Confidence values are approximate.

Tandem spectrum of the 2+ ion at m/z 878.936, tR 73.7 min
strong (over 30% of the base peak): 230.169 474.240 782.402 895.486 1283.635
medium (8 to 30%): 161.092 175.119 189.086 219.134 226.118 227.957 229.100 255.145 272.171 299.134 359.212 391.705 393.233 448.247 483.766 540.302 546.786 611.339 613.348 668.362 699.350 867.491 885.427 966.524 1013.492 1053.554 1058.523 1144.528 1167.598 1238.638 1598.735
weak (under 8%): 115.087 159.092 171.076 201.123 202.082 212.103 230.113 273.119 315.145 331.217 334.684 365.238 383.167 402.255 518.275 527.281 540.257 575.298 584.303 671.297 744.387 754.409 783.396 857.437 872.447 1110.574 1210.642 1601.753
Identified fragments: 175.12 [y1]; 272.17 [y2]; 613.35 [y5]; 744.39 [y6]; 872.45 [y7]; 1058.52 [y8]; 1283.64 [y10]; 359.21 [b1]; 474.24 [b2]; 699.35 [b4]; 885.43 [b5]; 1013.49 [b6]; 1144.53 [b7]; 255.15 [y2-NH3]; 331.22 [a1]; 857.44 [a5]; 540.26 [internal-PQWQ]; 671.30 [internal-PQWQM]; 159.09 [imm. W]; 230.17 [whole tag]
ID: [TMT6plex]-EDPQWQMPMLPR
Match confidence: almost certain, 99%
Modified residues: a TMT 6/10/11-plex tag on the N-terminus; Molecular formula: C75[13C]4H122N19[15N]O21S2; Monoisotopic mass: 1755.8639 Da; Matched intensity: 41%; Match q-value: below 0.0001; Residues the ladder does not order: P3-Q4, P8-L10

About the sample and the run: The sample material stems from Drosophila melanogaster. Experimental condition: material: embryos; time: 18-24 h after egg laying; extract: anti-HA immunoprecipitation; mixed conditions: BRWD3-HA IP and Oregon-R control IP, 3 replicates each. Digestion protease: trypsin. Measured on Orbitrap Fusion (HCD).